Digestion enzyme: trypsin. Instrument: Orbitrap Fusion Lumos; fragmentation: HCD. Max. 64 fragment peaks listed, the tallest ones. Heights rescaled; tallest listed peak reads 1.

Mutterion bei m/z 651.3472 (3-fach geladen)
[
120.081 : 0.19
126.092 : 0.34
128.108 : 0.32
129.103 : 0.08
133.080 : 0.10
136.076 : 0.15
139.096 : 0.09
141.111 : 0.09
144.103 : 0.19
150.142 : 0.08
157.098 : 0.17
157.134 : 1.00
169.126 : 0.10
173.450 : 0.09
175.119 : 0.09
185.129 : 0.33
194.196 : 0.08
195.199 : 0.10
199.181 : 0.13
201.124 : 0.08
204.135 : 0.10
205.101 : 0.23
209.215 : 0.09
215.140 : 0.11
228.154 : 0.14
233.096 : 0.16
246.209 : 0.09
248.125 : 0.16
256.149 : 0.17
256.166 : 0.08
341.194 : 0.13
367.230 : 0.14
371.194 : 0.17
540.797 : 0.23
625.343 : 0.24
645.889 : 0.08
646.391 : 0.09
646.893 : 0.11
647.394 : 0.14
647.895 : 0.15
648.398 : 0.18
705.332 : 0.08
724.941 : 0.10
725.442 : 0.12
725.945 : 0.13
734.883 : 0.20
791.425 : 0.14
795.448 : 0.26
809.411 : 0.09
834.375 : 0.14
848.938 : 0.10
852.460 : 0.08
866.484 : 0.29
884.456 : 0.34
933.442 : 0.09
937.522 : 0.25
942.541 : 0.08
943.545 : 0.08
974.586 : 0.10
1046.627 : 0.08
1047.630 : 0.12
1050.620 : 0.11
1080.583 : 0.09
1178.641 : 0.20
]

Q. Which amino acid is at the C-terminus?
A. Lysine (K)

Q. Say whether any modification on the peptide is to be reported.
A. Yes, this peptide has oxidation on M9.

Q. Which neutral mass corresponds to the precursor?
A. 1951.020 Da. Working: subtract the proton mass 1.00728 from the m/z, then multiply by 3.

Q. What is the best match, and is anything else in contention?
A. AIADLGVDM[Oxidation]LAAGIGNIHGK (99%)

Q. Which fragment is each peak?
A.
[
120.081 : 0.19 [?]
126.092 : 0.34 [?]
128.108 : 0.32 [?]
129.103 : 0.08 [y1-H2O]
133.080 : 0.10 [?]
136.076 : 0.15 [?]
139.096 : 0.09 [?]
141.111 : 0.09 [?]
144.103 : 0.19 [?]
150.142 : 0.08 [?]
157.098 : 0.17 [?]
157.134 : 1.00 [a2]
169.126 : 0.10 [?]
173.450 : 0.09 [?]
175.119 : 0.09 [?]
185.129 : 0.33 [b2]
194.196 : 0.08 [?]
195.199 : 0.10 [?]
199.181 : 0.13 [?]
201.124 : 0.08 [?]
204.135 : 0.10 [y2]
205.101 : 0.23 [?]
209.215 : 0.09 [?]
215.140 : 0.11 [?]
228.154 : 0.14 [?]
233.096 : 0.16 [?]
246.209 : 0.09 [?]
248.125 : 0.16 [?]
256.149 : 0.17 [?]
256.166 : 0.08 [b3]
341.194 : 0.13 [y3]
367.230 : 0.14 [?]
371.194 : 0.17 [b4]
540.797 : 0.23 [?]
625.343 : 0.24 [y6]
645.889 : 0.08 [?]
646.391 : 0.09 [?]
646.893 : 0.11 [?]
647.394 : 0.14 [?]
647.895 : 0.15 [?]
648.398 : 0.18 [?]
705.332 : 0.08 [?]
724.941 : 0.10 [?]
725.442 : 0.12 [?]
725.945 : 0.13 [?]
734.883 : 0.20 [y15^2+]
791.425 : 0.14 [y16^2+]
795.448 : 0.26 [y8]
809.411 : 0.09 [?]
834.375 : 0.14 [?]
848.938 : 0.10 [y17^2+]
852.460 : 0.08 [y18-CH4SO^2+]
866.484 : 0.29 [y9]
884.456 : 0.34 [y18^2+]
933.442 : 0.09 [?]
937.522 : 0.25 [y10]
942.541 : 0.08 [?]
943.545 : 0.08 [?]
974.586 : 0.10 [?]
1046.627 : 0.08 [?]
1047.630 : 0.12 [?]
1050.620 : 0.11 [?]
1080.583 : 0.09 [?]
1178.641 : 0.20 [?]
]

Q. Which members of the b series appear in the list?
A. b2, b3 and b4.

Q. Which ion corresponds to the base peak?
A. The identity of the m/z 157.134 peak is a2: the first 2 residues (AI), charge 1+, minus CO.

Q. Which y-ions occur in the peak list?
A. y2, y3, y6, y8, y9, y10, y15, y16, y17 and y18.